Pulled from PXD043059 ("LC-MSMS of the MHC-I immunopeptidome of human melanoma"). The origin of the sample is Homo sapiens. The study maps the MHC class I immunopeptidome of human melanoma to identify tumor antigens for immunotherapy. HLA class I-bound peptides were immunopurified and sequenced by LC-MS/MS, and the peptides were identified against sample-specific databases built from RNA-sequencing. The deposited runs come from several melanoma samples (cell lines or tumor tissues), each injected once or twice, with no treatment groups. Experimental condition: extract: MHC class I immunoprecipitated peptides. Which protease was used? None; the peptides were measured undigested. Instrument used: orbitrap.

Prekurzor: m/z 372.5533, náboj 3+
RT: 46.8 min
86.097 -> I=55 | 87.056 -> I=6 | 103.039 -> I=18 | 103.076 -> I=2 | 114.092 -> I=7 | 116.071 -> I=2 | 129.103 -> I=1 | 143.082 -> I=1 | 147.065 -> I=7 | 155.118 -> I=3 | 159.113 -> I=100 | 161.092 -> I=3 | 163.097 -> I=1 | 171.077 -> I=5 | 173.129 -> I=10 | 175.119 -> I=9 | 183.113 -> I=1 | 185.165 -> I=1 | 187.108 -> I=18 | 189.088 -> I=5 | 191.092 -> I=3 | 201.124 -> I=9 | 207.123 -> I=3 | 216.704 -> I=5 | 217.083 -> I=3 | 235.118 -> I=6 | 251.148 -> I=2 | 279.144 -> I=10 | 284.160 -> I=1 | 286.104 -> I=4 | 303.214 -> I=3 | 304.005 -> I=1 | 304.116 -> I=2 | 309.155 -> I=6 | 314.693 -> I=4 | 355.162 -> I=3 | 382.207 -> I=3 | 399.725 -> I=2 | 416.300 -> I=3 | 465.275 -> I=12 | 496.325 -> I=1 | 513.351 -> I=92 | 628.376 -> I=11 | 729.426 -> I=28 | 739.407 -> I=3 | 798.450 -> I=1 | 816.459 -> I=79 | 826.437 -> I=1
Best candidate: SVISTDPLKR (secure)
Formula: C48H86N14O16; Monoisotopic mass: 1114.6346 Da; Precursor mass error: +3.1 ppm; Bonds covered: 8 of 9; Protein: Fanconi anemia group A protein (FANCA, O15360); Residues: 309-318; Protein's organism: Homo sapiens; Residues the ladder does not order: S1-V2
Fragment assignments:
* 175.119 = y1
* 303.214 = y2
* 416.300 = y3
* 513.351 = y4
* 628.376 = y5
* 314.693 = y5^2+
* 729.426 = y6
* 816.459 = y7
* 465.275 = y8^2+
* 187.108 = b2
* 496.325 = y4-NH3
* 798.450 = y7-H2O
* 399.725 = y7-H2O^2+
* 159.113 = a2
* 161.092 = ST-CO internal
* 171.077 = ST-H2O internal
* 173.129 = IS-CO internal
* 183.113 = IS-H2O internal
* 189.088 = ST internal
* 201.124 = IS internal
* 217.083 = TD internal
* 286.104 = STD-H2O internal
* 304.116 = STD internal
* 86.097 = imm. L/I